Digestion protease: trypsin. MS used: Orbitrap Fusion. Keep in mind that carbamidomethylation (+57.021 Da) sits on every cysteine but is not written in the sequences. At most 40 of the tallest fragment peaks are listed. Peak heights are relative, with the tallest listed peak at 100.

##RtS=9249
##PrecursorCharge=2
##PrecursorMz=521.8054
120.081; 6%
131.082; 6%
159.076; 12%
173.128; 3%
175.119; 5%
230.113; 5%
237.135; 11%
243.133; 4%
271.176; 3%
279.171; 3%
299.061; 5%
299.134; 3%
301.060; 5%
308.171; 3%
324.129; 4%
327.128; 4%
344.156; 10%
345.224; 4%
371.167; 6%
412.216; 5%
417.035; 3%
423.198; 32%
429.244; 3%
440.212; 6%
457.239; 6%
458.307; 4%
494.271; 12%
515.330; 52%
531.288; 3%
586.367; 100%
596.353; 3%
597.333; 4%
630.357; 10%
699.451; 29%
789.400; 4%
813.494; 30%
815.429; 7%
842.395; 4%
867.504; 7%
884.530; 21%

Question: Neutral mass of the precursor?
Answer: 1041.596 Da, where the mass equals 2 times (m/z − 1.00728).

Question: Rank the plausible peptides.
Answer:
#1 SAANIAGAVLR 99%

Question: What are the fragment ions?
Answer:
y6 586.367
y5 515.330
y8 813.494
y7 699.451
y9 884.530
b2 159.076
b4 344.156
y9-NH3 867.504
a2 131.082
b5 457.239
b5-NH3 440.212
b3 230.113
y1 175.119
b4-NH3 327.128
y4 458.307
a5 429.244
y2-NH3 271.176

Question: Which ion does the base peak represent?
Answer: For m/z 586.367, the assignment is y6: the last 6 residues (AGAVLR), charge 1+.